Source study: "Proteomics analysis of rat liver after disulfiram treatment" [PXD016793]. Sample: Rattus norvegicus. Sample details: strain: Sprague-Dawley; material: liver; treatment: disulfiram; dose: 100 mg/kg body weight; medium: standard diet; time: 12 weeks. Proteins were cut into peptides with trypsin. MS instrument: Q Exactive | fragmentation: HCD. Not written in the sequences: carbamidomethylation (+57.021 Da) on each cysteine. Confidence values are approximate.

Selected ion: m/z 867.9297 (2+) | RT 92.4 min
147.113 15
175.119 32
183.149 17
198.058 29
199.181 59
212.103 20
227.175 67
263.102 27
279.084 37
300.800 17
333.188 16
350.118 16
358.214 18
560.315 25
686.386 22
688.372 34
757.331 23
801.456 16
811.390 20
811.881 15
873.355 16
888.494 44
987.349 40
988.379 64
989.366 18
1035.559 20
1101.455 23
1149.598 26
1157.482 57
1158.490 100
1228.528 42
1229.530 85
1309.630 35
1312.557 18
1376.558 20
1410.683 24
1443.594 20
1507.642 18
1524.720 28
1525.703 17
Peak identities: [(175.119, "y1"), (560.315, "y5"), (688.372, "y6"), (801.456, "y7"), (888.494, "y8"), (1035.559, "y9"), (1149.598, "y10"), (1309.630, "y11"), (1410.683, "y12"), (1524.720, "y13"), (811.390, "y14++"), (183.149, "a2")]
Candidate: LPNTCNFSIQGSQLR, 0.99
Calculated mass: 1733.8519 Da | Backbone bonds with an ion: 11 of 14 | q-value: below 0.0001 | Protein: Selenocysteine lyase (Scly, Q68FT9) | Position in protein: 342-356 | Species: Rattus norvegicus | Observed mass: 1733.845 Da